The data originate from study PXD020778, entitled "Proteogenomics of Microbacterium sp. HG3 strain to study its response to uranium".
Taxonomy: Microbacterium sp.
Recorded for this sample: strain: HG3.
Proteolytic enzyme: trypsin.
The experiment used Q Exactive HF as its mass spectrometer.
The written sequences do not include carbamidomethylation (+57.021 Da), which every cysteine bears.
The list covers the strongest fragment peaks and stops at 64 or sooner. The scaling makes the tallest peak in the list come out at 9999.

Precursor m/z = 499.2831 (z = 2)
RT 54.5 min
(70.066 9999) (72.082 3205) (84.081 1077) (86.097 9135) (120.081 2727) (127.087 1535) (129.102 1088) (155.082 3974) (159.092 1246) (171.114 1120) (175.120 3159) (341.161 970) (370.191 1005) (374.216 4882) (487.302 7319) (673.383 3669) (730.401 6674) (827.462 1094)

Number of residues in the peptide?
9 residues.

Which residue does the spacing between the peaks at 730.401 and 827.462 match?
It works out to 97.061, which fits proline (P) (residue mass 97.053).

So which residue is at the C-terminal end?
R (arginine).

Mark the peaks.
  175.120 y1+
  374.216 y3+
  487.302 y4+
  673.383 y5+
  730.401 y6+
  827.462 y7+
  171.114 b2+
  127.087 int GP-CO
  155.082 int GP
  341.161 int PGW
  70.066 Imm-P
  86.097 Imm-L/I
  159.092 Imm-W

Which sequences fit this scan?
LGPGWLAQR, probability 0.99

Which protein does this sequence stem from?
Thiol reductant ABC exporter subunit CydD (cydD, A0AAD3ZZ18, Microbacterium maritypicum), residues 100 to 108 (shared; other genes: 1).

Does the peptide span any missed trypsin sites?
None were missed.

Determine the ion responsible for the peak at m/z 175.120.
m/z 175.120 is identified as y1+, representing the last residue (R), charge 1+.